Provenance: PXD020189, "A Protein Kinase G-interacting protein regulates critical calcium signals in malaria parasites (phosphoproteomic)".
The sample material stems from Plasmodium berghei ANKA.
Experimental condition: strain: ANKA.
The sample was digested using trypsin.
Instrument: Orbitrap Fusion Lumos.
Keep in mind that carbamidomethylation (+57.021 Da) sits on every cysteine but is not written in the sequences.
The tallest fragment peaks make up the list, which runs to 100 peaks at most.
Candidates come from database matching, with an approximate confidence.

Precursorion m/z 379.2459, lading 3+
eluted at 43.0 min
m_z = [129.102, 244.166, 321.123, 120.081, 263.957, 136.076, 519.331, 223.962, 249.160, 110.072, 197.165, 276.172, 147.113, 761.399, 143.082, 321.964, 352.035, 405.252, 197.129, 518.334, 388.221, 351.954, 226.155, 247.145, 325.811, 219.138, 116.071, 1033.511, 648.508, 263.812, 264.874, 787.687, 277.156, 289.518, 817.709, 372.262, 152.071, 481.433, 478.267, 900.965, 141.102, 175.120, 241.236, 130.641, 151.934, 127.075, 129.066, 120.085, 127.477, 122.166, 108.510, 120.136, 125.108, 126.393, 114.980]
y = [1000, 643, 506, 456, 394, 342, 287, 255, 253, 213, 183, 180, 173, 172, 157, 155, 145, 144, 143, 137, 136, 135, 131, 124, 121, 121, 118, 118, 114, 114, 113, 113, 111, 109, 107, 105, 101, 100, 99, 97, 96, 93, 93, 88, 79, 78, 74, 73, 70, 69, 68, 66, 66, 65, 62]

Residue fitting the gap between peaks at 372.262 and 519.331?
For a gap of 147.069, the match is phenylalanine (F), with residue mass 147.068.

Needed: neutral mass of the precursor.
It comes to 1134.716 Da, via (m/z − 1.00728) × 3.

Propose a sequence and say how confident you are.
1) KIYIVFKPK, 99%

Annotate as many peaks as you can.
immonium F	120.081
y1-H2O	129.102
immonium Y	136.076
y1	147.113
y2-H2O	226.155
y2	244.166
y3	372.262
b3-NH3	388.221
b3	405.252
b4	518.334
y4	519.331

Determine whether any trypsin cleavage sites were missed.
missed=1; after K1.

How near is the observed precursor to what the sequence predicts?
Calc. m/z 379.2461, error -0.6 ppm.

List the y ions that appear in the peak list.
y1, y2, y3 and y4.

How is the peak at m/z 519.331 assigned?
m/z 519.331 is due to y4, that is, the last 4 residues (FKPK), charge 1+.